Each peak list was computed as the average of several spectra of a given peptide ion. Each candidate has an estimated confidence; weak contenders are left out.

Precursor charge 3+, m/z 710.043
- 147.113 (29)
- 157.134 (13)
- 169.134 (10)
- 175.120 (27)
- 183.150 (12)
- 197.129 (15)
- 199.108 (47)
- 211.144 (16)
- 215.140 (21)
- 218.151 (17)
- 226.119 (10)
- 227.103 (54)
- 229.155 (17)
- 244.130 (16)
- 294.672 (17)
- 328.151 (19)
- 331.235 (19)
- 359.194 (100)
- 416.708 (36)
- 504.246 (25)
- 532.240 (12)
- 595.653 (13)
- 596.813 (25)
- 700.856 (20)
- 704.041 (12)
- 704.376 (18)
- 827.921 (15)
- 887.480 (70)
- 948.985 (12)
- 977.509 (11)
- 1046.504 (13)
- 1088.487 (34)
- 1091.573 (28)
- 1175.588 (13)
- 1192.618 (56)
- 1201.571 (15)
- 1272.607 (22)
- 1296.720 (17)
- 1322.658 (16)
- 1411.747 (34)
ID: LTEIGRELGLVDDERWAR, 90%
Modified residues: none
Elemental formula: C92H150N28O30
Monoisotopic mass: 2127.1073 Da
Share of listed intensity explained: 37%
Bonds covered: 7 of 17
Protein match: tRNA uridine 5-carboxymethylaminomethyl modification enzyme MnmG (mnmG, P0A6U3)
Location: 448-465
Taxon: Escherichia coli
Residues whose order the peaks leave open: L1-T2, I4-L10, V11-D12, R15-A17
Interpreted peaks: 175.120 (y1) | 197.129 (b2-H2O) | 215.140 (b2) | 294.672 (y4^2) | 359.194 (y5^2) | 416.708 (y6^2) | 595.653 (y15^3) | 704.041 (precursor-H2O^3) | 704.376 (precursor-NH3^3) | 827.921 (y14-NH3^2) | 948.985 (y16-NH3^2) | 977.509 (b17^2) | 1046.504 (y8) | 1296.720 (b12) | 1411.747 (b13)

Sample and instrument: The sample material stems from Escherichia coli. Fragmentation mode: HCD.